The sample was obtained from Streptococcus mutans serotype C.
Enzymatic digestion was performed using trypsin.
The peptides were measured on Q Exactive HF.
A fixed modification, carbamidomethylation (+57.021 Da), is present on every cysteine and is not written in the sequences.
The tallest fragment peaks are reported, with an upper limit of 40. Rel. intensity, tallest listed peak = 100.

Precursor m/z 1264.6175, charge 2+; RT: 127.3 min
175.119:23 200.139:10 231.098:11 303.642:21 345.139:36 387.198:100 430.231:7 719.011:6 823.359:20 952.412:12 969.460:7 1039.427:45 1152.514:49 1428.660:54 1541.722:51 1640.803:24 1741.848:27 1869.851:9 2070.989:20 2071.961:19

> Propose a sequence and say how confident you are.
TENISNQTVIYILSESFSDPDR
Estimated probability: 99%

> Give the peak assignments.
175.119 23 y1
200.139 10 ?
231.098 11 b2
303.642 21 ?
345.139 36 b3
387.198 100 y3
430.231 7 ?
719.011 6 ?
823.359 20 y7
952.412 12 y8
969.460 7 b9-H2O
1039.427 45 y9
1152.514 49 y10
1428.660 54 y12
1541.722 51 y13
1640.803 24 y14
1741.848 27 y15
1869.851 9 ?
2070.989 20 y18
2071.961 19 ?

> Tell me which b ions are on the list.
b2 and b3.

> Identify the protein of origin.
LTA synthase family protein (IGS65_003970, A0AAX1K4I7), residues 497 to 518; it is shared, with other genes numbering 1.

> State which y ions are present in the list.
y1, y3, y7, y8, y9, y10, y12, y13, y14, y15 and y18.